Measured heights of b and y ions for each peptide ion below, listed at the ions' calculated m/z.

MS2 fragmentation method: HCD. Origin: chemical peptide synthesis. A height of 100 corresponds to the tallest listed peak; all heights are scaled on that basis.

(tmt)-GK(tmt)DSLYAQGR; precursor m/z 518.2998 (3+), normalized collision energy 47
MZ=175.119|INT=100 "y1"
MZ=380.242|INT=75 "b3^2+"
MZ=794.416|INT=56 "y7"
MZ=423.758|INT=52 "b4^2+"
MZ=480.300|INT=43 "b5^2+"
MZ=561.832|INT=21 "b6^2+"
MZ=431.236|INT=18 "y4"
MZ=594.299|INT=16 "y5"
MZ=232.140|INT=14 "y2"
MZ=707.383|INT=10 "y6"
MZ=360.199|INT=9 "y3"
MZ=909.442|INT=9 "y8"
MZ=287.192|INT=6 "b1"
MZ=597.350|INT=4 "b7^2+"
MZ=759.477|INT=4 "b3"
MZ=846.509|INT=4 "b4"
MZ=959.593|INT=2 "b5"

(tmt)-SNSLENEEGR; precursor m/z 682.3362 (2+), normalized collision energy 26
MZ=232.140|INT=100 "y2"
MZ=1132.532|INT=75 "b8"
MZ=361.183|INT=52 "y3"
MZ=760.404|INT=49 "b5"
MZ=1003.489|INT=47 "b7"
MZ=604.269|INT=41 "y5"
MZ=317.202|INT=16 "b1"
MZ=631.361|INT=15 "b4"
MZ=175.119|INT=14 "y1"
MZ=431.245|INT=11 "b2"
MZ=1189.553|INT=11 "b9"
MZ=1047.470|INT=10 "y9"
MZ=518.277|INT=5 "b3"
MZ=874.447|INT=4 "b6"

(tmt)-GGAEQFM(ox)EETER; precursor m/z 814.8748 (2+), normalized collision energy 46
MZ=175.119|INT=100 "y1"
MZ=544.293|INT=99 "b4"
MZ=672.351|INT=91 "b5"
MZ=415.250|INT=58 "b3"
MZ=344.213|INT=30 "b2"
MZ=405.209|INT=30 "y3"
MZ=819.420|INT=24 "b6"
MZ=304.162|INT=22 "y2"
MZ=534.252|INT=22 "y4"
MZ=287.192|INT=20 "b1"
MZ=663.294|INT=13 "y5"
MZ=1325.588|INT=1 "b10"

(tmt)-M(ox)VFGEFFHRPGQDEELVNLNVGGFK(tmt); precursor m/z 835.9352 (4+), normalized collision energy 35
MZ=637.387|INT=100 "y4"
MZ=684.654|INT=37 "b15^3+"
MZ=1026.478|INT=32 "b15^2+"
MZ=722.349|INT=27 "b16^3+"
MZ=580.366|INT=24 "y3"
MZ=1083.020|INT=24 "b16^2+"
MZ=850.498|INT=22 "y6"
MZ=376.276|INT=21 "y1"
MZ=736.456|INT=21 "y5"
MZ=523.344|INT=11 "y2"
MZ=1189.575|INT=11 "b18^2+"
MZ=698.855|INT=10 "b9^2+"
MZ=793.386|INT=10 "b18^3+"
MZ=1132.554|INT=10 "b17^2+"
MZ=897.435|INT=8 "b13^2+"
MZ=598.626|INT=5 "b13^3+"
MZ=641.640|INT=5 "b14^3+"
MZ=755.372|INT=5 "b17^3+"
MZ=809.406|INT=5 "b5"
MZ=961.956|INT=5 "b14^2+"
MZ=1077.625|INT=5 "y8"
MZ=831.081|INT=4 "b19^3+"
MZ=956.475|INT=3 "b6"
MZ=963.582|INT=3 "y7"
MZ=1103.543|INT=3 "b7"
MZ=377.206|INT=2 "b1"
MZ=476.274|INT=2 "b2"
MZ=620.805|INT=2 "b8^2+"
MZ=839.922|INT=2 "b12^2+"
MZ=1303.139|INT=2 "b20^2+"
MZ=623.342|INT=1 "b3"
MZ=680.364|INT=1 "b4"
MZ=869.095|INT=1 "b20^3+"

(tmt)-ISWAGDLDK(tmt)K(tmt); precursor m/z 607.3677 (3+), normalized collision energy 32
MZ=481.326|INT=100 "y4^2+"
MZ=367.270|INT=96 "y2^2+"
MZ=739.424|INT=73 "y9^2+"
MZ=859.451|INT=45 "b6"
MZ=1087.562|INT=32 "b8"
MZ=343.254|INT=28 "b1"
MZ=602.869|INT=18 "y7^2+"
MZ=695.908|INT=17 "y8^2+"
MZ=430.286|INT=14 "b2"
MZ=567.350|INT=13 "y6^2+"
MZ=687.403|INT=10 "b4"
MZ=376.276|INT=9 "y1"
MZ=616.366|INT=8 "b3"
MZ=722.914|INT=8 "b9^2+"
MZ=733.534|INT=6 "y2"
MZ=424.784|INT=5 "y3^2+"
MZ=538.839|INT=4 "y5^2+"
MZ=1133.693|INT=4 "y6"
MZ=744.424|INT=3 "b5"
MZ=848.561|INT=3 "y3"
MZ=972.535|INT=3 "b7"
MZ=961.645|INT=2 "y4"

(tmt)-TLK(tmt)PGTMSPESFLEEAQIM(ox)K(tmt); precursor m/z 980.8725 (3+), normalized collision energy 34
MZ=637.881|INT=100 "b8^2+"
MZ=867.979|INT=95 "b12^2+"
MZ=794.444|INT=92 "b11^2+"
MZ=989.042|INT=87 "b14^2+"
MZ=924.521|INT=80 "b13^2+"
MZ=750.928|INT=73 "b10^2+"
MZ=1053.563|INT=73 "b15^2+"
MZ=801.560|INT=55 "b3"
MZ=523.311|INT=54 "y2"
MZ=376.276|INT=46 "y1"
MZ=1089.082|INT=46 "b16^2+"
MZ=594.365|INT=40 "b7^2+"
MZ=636.395|INT=38 "y3"
MZ=1153.111|INT=38 "b17^2+"
MZ=401.284|INT=36 "b3^2+"
MZ=835.491|INT=35 "y5"
MZ=764.454|INT=31 "y4"
MZ=1093.576|INT=27 "y7"
MZ=1274.754|INT=26 "b8"
MZ=964.534|INT=24 "y6"
MZ=528.845|INT=21 "b6^2+"
MZ=1187.722|INT=14 "b7"
MZ=331.218|INT=13 "b1"
MZ=1206.660|INT=13 "y8"
MZ=1209.653|INT=13 "b18^2+"
MZ=444.302|INT=11 "b2"
MZ=478.321|INT=6 "b5^2+"
MZ=833.932|INT=6 "y12^2+"
MZ=1353.729|INT=6 "y9"
MZ=318.701|INT=5 "y3^2+"
MZ=1056.682|INT=5 "b6"
MZ=1440.761|INT=5 "y10"
MZ=1666.856|INT=5 "y12"
MZ=955.634|INT=4 "b5"
MZ=1500.850|INT=4 "b10"
MZ=382.731|INT=3 "y4^2+"
MZ=686.407|INT=3 "b9^2+"
MZ=1587.882|INT=3 "b11"
MZ=1734.950|INT=3 "b12"
MZ=262.159|INT=2 "y2^2+"
MZ=1070.529|INT=2 "y17^2+"

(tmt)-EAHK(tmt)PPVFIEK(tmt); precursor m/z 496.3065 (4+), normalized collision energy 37
MZ=462.787|INT=100 "b4^2+"
MZ=505.318|INT=49 "y2"
MZ=376.276|INT=25 "y1"
MZ=308.860|INT=23 "b4^3+"
MZ=618.402|INT=21 "y3"
MZ=341.211|INT=17 "b5^3+"
MZ=765.471|INT=17 "y4"
MZ=430.250|INT=15 "b2"
MZ=609.374|INT=15 "b7^2+"
MZ=284.158|INT=14 "b3^2+"
MZ=511.313|INT=9 "b5^2+"
MZ=359.213|INT=7 "b1"
MZ=406.585|INT=7 "b7^3+"
MZ=567.309|INT=7 "b3"
MZ=682.908|INT=6 "b8^2+"
MZ=529.826|INT=3 "y7^2+"
MZ=864.539|INT=2 "y5"
MZ=924.567|INT=2 "b4"
MZ=961.592|INT=2 "y6"
MZ=373.562|INT=1 "b6^3+"
MZ=455.608|INT=1 "b8^3+"
MZ=559.840|INT=1 "b6^2+"

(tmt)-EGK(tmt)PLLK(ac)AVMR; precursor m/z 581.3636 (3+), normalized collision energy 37
MZ=669.431|INT=100 "b8^2+"
MZ=633.913|INT=81 "b7^2+"
MZ=175.119|INT=63 "y1"
MZ=718.966|INT=42 "b9^2+"
MZ=548.860|INT=41 "b6^2+"
MZ=387.250|INT=39 "b3^2+"
MZ=692.439|INT=36 "y10^2+"
MZ=969.591|INT=36 "y8"
MZ=492.318|INT=28 "b5^2+"
MZ=359.213|INT=19 "b1"
MZ=784.486|INT=17 "b10^2+"
MZ=476.265|INT=14 "y4"
MZ=646.370|INT=14 "y5"
MZ=759.455|INT=12 "y6"
MZ=416.234|INT=10 "b2"
MZ=872.539|INT=6 "y7"
MZ=663.928|INT=5 "y9^2+"
MZ=773.492|INT=5 "b3"
MZ=306.159|INT=4 "y2"
MZ=405.228|INT=4 "y3"
MZ=203.118|INT=3 "y3^2+"
MZ=435.776|INT=3 "b4^2+"

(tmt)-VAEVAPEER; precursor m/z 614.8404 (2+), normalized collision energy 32
MZ=304.162|INT=100 "y2"
MZ=699.424|INT=74 "b5"
MZ=925.519|INT=54 "b7"
MZ=175.119|INT=51 "y1"
MZ=900.442|INT=50 "y8"
MZ=628.387|INT=37 "b4"
MZ=329.239|INT=36 "b1"
MZ=529.318|INT=34 "b3"
MZ=1054.562|INT=18 "b8"
MZ=700.362|INT=17 "y6"
MZ=400.276|INT=14 "b2"
MZ=601.294|INT=12 "y5"
MZ=829.405|INT=12 "y7"
MZ=530.257|INT=10 "y4"
MZ=796.477|INT=2 "b6"